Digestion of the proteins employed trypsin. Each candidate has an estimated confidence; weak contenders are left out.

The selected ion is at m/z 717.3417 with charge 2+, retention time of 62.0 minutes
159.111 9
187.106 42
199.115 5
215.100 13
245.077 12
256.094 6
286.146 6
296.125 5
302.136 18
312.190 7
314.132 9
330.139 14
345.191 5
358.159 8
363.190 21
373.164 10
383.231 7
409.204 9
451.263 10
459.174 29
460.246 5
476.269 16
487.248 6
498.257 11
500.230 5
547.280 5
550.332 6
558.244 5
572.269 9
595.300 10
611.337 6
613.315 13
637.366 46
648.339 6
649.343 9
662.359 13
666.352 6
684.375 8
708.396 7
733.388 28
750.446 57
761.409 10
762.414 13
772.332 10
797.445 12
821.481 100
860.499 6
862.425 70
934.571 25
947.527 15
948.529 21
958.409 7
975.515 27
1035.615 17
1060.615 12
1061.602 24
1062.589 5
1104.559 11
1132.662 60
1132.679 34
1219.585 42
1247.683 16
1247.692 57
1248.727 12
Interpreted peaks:
a2: 187.106
b2: 215.100
a3: 302.136
internal DEI: 358.159
y3: 363.190
b4: 459.174
y4: 476.269
y5: 662.359
y6: 733.388
b7: 772.332
y7: 862.425
b8: 958.409
y8: 975.515
y9: 1104.559
y10: 1219.585
Peptide: DVDEIEAWISEK (0.99)
Modified residues: none | Elemental formula: C63H96N14O24 | Error: -2.3 ppm | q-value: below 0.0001